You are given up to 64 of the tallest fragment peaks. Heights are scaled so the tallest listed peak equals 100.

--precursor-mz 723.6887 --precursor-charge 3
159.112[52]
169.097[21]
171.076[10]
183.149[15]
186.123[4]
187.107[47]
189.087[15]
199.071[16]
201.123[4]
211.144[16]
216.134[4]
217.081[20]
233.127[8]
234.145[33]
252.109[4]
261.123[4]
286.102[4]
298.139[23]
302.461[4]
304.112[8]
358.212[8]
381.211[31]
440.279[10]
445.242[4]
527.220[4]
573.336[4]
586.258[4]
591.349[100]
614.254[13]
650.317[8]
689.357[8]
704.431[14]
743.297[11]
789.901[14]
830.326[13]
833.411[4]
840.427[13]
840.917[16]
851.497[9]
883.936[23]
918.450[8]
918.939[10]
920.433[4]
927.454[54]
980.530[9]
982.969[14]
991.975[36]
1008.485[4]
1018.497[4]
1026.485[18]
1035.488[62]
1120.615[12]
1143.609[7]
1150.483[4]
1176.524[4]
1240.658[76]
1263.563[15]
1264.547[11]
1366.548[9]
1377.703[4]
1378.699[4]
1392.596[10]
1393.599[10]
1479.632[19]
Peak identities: 159.11: a2, 169.10: b2-18, 171.08: int ST-18, 183.15: int LP-28, 187.11: b2, 189.09: int ST, 199.07: int SE-18, 211.14: int LP, 216.13: y2-18, 217.08: int SE, 233.13: int PY-28, 234.15: y2, 252.11: int NH, 261.12: int PY, 286.10: int SES-18, 298.14: b3-18, 304.11: int SES, 358.21: int FLP, 381.21: y3, 445.24: int PLFS, 527.22: int HPYE, 573.34: y5-18, 586.26: b11-18^2, 591.35: y5, 650.32: int PYEFL, 689.36: y11^2, 704.43: y6, 789.90: y13^2, 840.43: y14^2, 851.50: y7, 883.94: y15^2, 918.45: y16-18^2, 918.94: y16-17^2, 927.45: y16^2, 980.53: y8, 982.97: y17-18^2, 991.98: y17^2, 1026.49: y18-18^2, 1035.49: y18^2, 1143.61: y9, 1240.66: y10, 1377.70: y11, 1378.70: y11 M+1
Leading candidate: VSESSTSNHPYEFLPLFSK
Match probability: 99%
PTMs: none
Error: +0.8 ppm
Cleavages seen: 15 of 18
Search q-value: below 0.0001

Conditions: Sample species: Nasonia vitripennis. Enzyme used for proteolysis: trypsin. These spectra were measured on Q Exactive HF.